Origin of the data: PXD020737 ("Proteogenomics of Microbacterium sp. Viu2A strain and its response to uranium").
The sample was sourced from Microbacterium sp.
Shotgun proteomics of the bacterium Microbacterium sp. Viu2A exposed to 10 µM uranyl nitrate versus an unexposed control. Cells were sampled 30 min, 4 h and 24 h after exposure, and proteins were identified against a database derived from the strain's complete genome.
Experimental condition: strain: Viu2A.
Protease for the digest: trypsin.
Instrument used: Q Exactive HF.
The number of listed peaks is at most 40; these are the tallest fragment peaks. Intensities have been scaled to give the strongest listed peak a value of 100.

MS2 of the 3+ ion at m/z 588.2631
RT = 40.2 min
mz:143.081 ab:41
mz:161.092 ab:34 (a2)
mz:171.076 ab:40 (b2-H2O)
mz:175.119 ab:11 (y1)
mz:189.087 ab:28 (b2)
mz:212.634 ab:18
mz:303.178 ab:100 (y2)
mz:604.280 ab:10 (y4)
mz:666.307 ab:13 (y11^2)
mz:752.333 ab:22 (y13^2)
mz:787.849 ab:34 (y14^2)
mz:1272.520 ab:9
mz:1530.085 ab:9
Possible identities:
1. STAGDNRLGGDDWDQR (very likely, 90%)
Chemical formula: C70H107N25O29; Theoretical neutral mass: 1761.7667 Da; Precursor mass error: +0.5 ppm; Matched intensity: 79%; Bond coverage: 6 of 15; Observed mass: 1761.767 Da